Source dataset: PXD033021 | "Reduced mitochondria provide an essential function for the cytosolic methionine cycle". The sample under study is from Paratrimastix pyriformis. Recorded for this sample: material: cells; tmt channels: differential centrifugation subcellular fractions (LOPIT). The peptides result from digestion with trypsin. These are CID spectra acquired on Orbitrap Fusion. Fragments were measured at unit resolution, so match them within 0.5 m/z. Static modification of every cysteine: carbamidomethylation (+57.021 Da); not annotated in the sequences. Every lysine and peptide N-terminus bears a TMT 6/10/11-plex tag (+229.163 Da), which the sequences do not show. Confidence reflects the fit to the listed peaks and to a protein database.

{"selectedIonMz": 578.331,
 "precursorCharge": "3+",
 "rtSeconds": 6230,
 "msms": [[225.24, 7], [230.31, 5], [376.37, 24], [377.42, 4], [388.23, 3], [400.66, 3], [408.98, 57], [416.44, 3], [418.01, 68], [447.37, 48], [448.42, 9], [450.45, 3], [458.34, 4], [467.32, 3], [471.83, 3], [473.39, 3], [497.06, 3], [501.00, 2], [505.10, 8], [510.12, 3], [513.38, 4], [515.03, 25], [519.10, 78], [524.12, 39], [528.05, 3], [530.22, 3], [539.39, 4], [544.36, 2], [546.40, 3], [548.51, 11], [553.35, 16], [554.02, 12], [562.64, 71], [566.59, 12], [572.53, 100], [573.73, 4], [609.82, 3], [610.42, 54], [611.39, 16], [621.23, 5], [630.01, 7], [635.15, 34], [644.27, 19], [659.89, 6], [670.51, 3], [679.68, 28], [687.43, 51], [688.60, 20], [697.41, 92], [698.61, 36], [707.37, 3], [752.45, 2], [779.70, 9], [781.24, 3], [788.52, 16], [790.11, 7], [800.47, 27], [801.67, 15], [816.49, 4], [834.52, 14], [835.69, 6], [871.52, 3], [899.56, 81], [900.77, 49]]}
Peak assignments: 376.37 y(1); 447.37 y(2); 610.42 y(3); 697.41 y(4); 834.52 y(5); 418.01 y(5)^2+; 467.32 y(6)^2+; 524.12 y(7)^2+; 473.39 b(2); 687.43 b(4); 800.47 b(5); 899.56 b(6); 450.45 b(6)^2+; 519.10 b(7)^2+; 562.64 b(8)^2+; 644.27 b(9)^2+; 679.68 b(10)^2+; 816.49 y(5)-H2O; 515.03 y(7)-H2O^2+; 553.35 b(8)-H2O^2+; 544.36 a(3); 377.42 y(1) 13C; 448.42 y(2) 13C; 611.39 y(3) 13C; 688.60 b(4) 13C; 835.69 y(5) 13C
Proposed sequence: WGVDLVHSYAK
Estimated confidence: confident
Modifications: only the fixed ones
Molecular formula: C76[13C]8H127N17[15N]2O20
Calculated mass: 1731.9714 Da
Explained intensity: 63%
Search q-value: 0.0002
Protein: Integral membrane protein (PAPYR_8912, A0ABQ8UC55)
Protein positions: 52-62
Observed mass: 1731.971 Da
Residues the ladder does not order: W1-G2, V3-D4